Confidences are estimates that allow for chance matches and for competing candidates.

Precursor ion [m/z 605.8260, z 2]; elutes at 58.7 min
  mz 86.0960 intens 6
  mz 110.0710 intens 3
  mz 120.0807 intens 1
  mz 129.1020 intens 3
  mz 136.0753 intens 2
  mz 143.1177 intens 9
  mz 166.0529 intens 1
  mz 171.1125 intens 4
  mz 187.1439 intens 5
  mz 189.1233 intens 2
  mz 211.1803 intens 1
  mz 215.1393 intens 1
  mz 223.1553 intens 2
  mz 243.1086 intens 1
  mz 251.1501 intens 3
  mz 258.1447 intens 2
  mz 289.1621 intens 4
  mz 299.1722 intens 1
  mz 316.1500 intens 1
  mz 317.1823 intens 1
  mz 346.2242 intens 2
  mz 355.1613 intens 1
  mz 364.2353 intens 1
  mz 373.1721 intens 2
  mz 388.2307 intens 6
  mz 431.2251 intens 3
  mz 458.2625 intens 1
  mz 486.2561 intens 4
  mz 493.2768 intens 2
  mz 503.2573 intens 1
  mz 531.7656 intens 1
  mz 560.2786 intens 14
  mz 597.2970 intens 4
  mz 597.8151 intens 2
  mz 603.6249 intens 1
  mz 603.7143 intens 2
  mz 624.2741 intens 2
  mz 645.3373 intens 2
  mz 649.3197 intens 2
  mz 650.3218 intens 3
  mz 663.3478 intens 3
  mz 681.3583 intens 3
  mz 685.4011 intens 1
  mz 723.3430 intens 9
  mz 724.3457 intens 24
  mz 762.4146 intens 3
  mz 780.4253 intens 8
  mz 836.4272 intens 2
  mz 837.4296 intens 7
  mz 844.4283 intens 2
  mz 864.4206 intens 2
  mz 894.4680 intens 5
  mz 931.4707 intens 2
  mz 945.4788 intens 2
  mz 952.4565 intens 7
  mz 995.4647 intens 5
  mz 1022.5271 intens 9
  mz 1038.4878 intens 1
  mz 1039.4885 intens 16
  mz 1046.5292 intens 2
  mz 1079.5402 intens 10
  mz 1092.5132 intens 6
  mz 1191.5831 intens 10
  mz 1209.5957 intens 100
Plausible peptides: {"HLLESTVNQGL": "99%"}
Modifications: none
Elemental formula: C52H87N15O18
Precursor mass error: +1.7 ppm
Bonds covered: 8 of 10
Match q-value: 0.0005
Source protein: Kinetochore protein NDC80 homolog (NDC80, O14777)
Protein positions: 540-550
Marked peaks: imm(L/I) 86.0960, imm(H) 110.0710, y2 189.1233, a2 223.1553, b2 251.1501, y3-H2O 299.1722, y3 317.1823, b3-H2O 346.2242, b3 364.2353, y4 431.2251, b4 493.2768, b9-NH3^2+ 503.2573, b10-NH3^2+ 531.7656, b6-H2O 663.3478, b6 681.3583, b7-H2O 762.4146, b7 780.4253, b8 894.4680, b9 1022.5271, b10 1079.5402
Probably mixed in: GLSDLYGDNRV (2+, m/z 604.80): b2 171.1125, b3 258.1447, b4 373.1721, y3 388.2307, b5 486.2561, y5 560.2786, b6 649.3197, y6 723.3430, y7 836.4272, y9 1038.4878

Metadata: The sample was taken from Homo sapiens. Sample details: run type: fraction series; strain: SK-N-MC expressing HLA-A*02:01; material: cells; health: Ewing sarcoma; treatment: untreated; extract: HLA class I peptides (bb7.2 immunoprecipitation); fraction: 9. Peptides analyzed as is, no protease digest. The mass spectrometer used for acquisition was Orbitrap Fusion.